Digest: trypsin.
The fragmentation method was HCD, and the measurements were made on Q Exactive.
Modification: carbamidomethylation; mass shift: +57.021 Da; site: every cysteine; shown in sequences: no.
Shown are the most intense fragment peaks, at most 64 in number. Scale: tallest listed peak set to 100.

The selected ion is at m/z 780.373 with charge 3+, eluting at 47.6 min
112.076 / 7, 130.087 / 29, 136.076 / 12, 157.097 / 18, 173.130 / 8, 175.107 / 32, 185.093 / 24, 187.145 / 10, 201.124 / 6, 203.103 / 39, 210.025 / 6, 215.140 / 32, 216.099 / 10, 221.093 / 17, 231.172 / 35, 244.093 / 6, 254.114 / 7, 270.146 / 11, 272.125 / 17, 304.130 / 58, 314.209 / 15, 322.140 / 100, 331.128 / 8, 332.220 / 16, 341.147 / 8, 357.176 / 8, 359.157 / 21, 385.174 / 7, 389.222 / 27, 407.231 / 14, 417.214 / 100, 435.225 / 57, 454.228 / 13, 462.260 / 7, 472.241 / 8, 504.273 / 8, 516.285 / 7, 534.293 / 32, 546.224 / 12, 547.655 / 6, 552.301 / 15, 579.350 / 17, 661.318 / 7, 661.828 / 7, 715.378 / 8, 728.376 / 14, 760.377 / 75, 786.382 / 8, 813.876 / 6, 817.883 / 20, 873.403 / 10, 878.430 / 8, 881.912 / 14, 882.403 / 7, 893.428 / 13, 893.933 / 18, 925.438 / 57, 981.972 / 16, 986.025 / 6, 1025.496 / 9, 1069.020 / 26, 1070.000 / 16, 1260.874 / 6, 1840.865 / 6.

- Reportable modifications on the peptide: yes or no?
  Yes, namely oxidation on M16.

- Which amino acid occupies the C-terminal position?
  R, that is, arginine.

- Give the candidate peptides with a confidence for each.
  TTSSLSQDPTGEEKVM[+15.9949]QVTER
Match confidence: 99%

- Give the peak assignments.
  [(175.107, "a2+"), (185.093, "b2-H2O+"), (203.103, "b2+"), (272.125, "b3-H2O+"), (341.147, "int(QDP)"), (359.157, "b4-H2O+"), (472.241, "b5-H2O+"), (504.273, "y4+"), (661.318, "y11++"), (728.376, "y13-CH4SO++"), (760.377, "y13++"), (817.883, "y14++"), (873.403, "y15-NH3++"), (878.430, "y7+"), (881.912, "y15++"), (893.428, "y16-CH4SO++"), (893.933, "y16-CH4SO++ iso1"), (925.438, "y16++"), (981.972, "y17++"), (1025.496, "y18++"), (1069.020, "y19++")]

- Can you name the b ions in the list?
  b2.

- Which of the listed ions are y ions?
  y4, y7, y11, y13, y14, y15, y16, y17, y18 and y19.